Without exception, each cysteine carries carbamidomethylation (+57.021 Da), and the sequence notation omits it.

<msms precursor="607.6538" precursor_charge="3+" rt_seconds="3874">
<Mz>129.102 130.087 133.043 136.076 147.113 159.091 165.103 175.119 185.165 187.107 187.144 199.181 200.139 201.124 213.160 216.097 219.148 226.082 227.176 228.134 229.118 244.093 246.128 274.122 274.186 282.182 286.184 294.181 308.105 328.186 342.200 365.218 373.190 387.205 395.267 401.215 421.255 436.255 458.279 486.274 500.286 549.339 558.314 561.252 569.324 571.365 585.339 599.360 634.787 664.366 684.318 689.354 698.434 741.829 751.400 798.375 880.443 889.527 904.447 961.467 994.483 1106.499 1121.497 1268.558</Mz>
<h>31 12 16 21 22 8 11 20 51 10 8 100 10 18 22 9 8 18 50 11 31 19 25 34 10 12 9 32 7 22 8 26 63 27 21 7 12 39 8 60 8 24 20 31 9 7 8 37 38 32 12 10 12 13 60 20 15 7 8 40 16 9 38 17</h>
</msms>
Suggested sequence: LVCIIVENESDIAAFK (99%)
Calculated monoisotopic mass: 1819.9390 Da
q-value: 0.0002
Measured neutral mass: 1819.940 Da
Peak annotations:
129.102  y1-H2O
130.087  y1-NH3
133.043  imm(C(cam))
147.113  y1
185.165  a2
213.160  b2
294.181  y2
342.200  internal-IVE
365.218  y3
373.190  b3
387.205  internal-CII
436.255  y4
458.279  a4
486.274  b4
549.339  y5
571.365  a5
599.360  b5
664.366  y6
751.400  y7
880.443  y8
994.483  y9
1106.499  y10-NH3
Likely co-fragmented peptide: LILDVFCGSQMHFVR/3 at m/z 607.98, with y1 175.119, b2 227.176, y2 274.186, y3 421.255, y4 558.314, y5 689.354, y7 904.447, y8 961.467, y9 1121.497, y10 1268.558

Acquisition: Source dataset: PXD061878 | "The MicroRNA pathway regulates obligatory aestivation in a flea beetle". The sample under study is from Psylliodes chrysocephalus. Sample conditions: material: whole body, adult females (pool of 4). Digestion of the proteins employed trypsin. Measured on Q Exactive (HCD).